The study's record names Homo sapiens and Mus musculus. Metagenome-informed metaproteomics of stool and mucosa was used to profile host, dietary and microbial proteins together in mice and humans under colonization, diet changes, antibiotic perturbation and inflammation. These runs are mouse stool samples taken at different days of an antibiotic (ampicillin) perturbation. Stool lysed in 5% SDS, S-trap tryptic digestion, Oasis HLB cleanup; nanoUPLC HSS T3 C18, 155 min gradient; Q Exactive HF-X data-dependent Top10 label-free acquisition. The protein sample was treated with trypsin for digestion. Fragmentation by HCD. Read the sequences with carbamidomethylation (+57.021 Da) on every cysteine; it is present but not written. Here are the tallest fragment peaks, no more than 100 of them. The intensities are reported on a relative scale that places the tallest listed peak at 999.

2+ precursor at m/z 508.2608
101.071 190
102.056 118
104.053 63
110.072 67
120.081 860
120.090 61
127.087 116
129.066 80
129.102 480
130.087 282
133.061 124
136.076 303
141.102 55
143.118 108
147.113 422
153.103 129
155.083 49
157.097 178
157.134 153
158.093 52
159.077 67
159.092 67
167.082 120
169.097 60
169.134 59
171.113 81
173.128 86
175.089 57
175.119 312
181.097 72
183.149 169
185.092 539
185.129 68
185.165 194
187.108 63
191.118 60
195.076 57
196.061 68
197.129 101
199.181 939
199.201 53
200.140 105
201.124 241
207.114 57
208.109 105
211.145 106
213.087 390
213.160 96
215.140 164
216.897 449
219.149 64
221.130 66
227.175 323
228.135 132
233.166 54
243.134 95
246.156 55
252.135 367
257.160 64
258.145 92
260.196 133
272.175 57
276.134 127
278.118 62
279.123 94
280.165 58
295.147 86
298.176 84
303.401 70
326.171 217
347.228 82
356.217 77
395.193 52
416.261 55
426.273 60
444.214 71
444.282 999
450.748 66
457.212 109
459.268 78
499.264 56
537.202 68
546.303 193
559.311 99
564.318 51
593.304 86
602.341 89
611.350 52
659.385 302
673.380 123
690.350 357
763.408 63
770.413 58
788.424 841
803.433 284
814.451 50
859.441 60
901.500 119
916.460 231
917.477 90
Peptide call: DPLMDPSLK
P(correct): 99%
Modified residues: none
Precursor error: +1.4 ppm
Backbone bonds with an ion: 8 of 8
Observed mass: 1014.507 Da
Stretches of unproven order: none
Assigned peaks:
ion	m/z
imm. M	104.053
y1-H2O	129.102
y1-NH3	130.087
y1	147.113
a2	185.092
b2-H2O	195.076
b2	213.087
y2	260.196
a3	298.176
b3	326.171
y3	347.228
y4-H2O	426.273
y4	444.282
y8^2+	450.748
b4	457.212
y5	559.311
y6	690.350
y7	803.433